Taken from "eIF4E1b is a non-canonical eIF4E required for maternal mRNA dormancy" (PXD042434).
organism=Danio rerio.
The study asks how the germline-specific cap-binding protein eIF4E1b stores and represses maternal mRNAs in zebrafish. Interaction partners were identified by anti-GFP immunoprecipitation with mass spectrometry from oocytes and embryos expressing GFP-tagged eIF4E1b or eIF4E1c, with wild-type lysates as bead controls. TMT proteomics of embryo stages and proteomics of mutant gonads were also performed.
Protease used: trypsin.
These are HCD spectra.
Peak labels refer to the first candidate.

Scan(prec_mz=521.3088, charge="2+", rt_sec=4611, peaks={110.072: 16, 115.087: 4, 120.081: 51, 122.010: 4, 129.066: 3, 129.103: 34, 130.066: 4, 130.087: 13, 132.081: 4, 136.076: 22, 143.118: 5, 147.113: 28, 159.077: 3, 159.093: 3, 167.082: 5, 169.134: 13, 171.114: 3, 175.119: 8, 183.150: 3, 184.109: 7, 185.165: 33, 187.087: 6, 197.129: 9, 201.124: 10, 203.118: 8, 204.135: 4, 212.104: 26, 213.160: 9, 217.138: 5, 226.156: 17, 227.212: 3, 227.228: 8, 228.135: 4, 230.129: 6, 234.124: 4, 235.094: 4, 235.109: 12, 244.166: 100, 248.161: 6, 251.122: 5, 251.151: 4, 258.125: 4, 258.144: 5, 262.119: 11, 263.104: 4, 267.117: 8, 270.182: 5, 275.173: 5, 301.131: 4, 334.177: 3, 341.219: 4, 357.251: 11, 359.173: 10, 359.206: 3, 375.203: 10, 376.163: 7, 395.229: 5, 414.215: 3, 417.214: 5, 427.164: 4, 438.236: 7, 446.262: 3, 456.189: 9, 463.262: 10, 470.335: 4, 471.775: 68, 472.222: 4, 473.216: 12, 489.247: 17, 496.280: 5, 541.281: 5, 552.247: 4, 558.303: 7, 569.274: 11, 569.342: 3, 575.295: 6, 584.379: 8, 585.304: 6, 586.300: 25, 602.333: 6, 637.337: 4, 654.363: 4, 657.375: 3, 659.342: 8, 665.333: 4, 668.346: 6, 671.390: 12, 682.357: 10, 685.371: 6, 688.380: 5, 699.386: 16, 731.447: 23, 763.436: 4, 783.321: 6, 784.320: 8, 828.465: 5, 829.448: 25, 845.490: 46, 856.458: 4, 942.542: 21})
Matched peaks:
mz,ion
147.113,y1 +K
244.166,y2 +P
357.251,y3 +L
470.335,y4 +L
584.379,y5 +N
731.447,y6 +F
845.490,y7 +N
942.542,y8 +P
471.775,y8(2+)
197.129,b2 +VP
685.371,b6
129.103,y1-18
130.087,y1-17
226.156,y2-18
828.465,y7-17
463.262,y8-17(2+)
668.346,b6-17
169.134,a2
657.375,a6
341.219,int. NLL
359.173,int. PNF
375.203,int. FNL
376.163,int. NFN
473.216,int. PNFN
489.247,int. NFNL
586.300,int. PNFNL
699.386,int. PNFNLL
120.081,immonium F
Match: VPNFNLLPK
Confidence: near certain
PTMs: none
Chemical formula: C50H80N12O12
Precursor mass error: +1.1 ppm
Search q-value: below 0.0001
Source protein: Nucleosome assembly protein 1-like 4a (nap1l4a, A0A2R8Q4J7)
Position in protein: 30-38
Precursor neutral mass: 1040.603 Da
Order not shown by the fragments: none